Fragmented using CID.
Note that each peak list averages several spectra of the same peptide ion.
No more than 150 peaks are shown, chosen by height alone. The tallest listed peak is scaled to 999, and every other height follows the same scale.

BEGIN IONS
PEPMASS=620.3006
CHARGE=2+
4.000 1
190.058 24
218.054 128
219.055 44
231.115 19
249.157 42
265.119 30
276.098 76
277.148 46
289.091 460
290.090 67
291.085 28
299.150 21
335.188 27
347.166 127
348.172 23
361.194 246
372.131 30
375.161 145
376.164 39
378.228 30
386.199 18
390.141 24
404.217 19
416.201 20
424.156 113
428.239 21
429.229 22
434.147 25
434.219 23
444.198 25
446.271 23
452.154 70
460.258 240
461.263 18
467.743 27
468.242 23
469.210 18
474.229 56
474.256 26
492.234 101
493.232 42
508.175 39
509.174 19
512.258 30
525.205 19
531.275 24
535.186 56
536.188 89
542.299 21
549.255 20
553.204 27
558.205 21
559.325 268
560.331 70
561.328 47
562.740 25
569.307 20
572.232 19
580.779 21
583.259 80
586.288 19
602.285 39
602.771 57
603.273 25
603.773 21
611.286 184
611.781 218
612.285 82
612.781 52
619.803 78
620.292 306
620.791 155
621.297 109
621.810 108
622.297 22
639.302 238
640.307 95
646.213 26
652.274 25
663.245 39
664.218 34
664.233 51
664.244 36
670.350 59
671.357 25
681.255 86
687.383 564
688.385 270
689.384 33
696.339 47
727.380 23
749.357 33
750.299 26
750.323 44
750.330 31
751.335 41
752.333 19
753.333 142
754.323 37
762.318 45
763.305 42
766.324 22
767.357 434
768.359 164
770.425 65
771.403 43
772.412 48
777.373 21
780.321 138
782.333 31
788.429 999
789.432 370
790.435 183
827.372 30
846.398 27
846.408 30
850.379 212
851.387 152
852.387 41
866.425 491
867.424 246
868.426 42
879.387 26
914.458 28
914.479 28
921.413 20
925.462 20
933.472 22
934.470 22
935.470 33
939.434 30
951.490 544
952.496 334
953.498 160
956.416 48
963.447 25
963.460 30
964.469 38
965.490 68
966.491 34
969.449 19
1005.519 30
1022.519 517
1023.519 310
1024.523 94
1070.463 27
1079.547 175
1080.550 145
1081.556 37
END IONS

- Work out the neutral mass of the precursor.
  First m/z − 1.00728, then × 2: 1238.587 Da.

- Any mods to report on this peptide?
  Yes, record carbamidomethylation on C1.

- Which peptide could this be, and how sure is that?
  C[+57.0215]GAYTQVVWR
Certainty: high

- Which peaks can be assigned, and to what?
  m/z 361.19: y2
m/z 460.26: y3
m/z 559.33: y4
m/z 687.38: y5
m/z 788.43: y6
m/z 951.49: y7
m/z 1022.52: y8
m/z 1079.55: y9
m/z 218.05: b2
m/z 289.09: b3
m/z 452.15: b4
m/z 553.20: b5
m/z 681.26: b6
m/z 780.32: b7
m/z 879.39: b8
m/z 542.30: y4-NH3
m/z 670.35: y5-NH3
m/z 770.43: y6-H2O
m/z 771.40: y6-NH3
m/z 386.20: y6-NH3++
m/z 933.47: y7-H2O
m/z 934.47: y7-NH3
m/z 531.28: y9-H2O++
m/z 434.15: b4-H2O
m/z 535.19: b5-H2O
m/z 663.25: b6-H2O
m/z 664.23: b6-NH3
m/z 762.32: b7-H2O
m/z 763.31: b7-NH3
m/z 190.06: a2
m/z 424.16: a4
m/z 525.21: a5
m/z 752.33: a7
m/z 851.39: a8
m/z 611.29: prec-H2O++
m/z 611.78: prec-NH3++
m/z 620.29: prec++
m/z 428.24: int. TQVV
m/z 492.23: int. YTQV
m/z 219.06: b2 isotope
m/z 290.09: b3 isotope
m/z 461.26: y3 isotope
m/z 493.23: int. YTQV isotope
m/z 560.33: y4 isotope
m/z 561.33: y4 2nd isotope
m/z 612.29: prec-NH3++ isotope
m/z 612.78: prec-NH3++ 2nd isotope
m/z 620.79: prec++ isotope
m/z 621.30: prec++ 2nd isotope
m/z 671.36: y5-NH3 isotope
m/z 688.39: y5 isotope
m/z 689.38: y5 2nd isotope
m/z 789.43: y6 isotope
m/z 790.44: y6 2nd isotope
m/z 852.39: a8 isotope
m/z 952.50: y7 isotope
m/z 953.50: y7 2nd isotope
m/z 1023.52: y8 isotope
m/z 1024.52: y8 2nd isotope
m/z 1080.55: y9 isotope
m/z 1081.56: y9 2nd isotope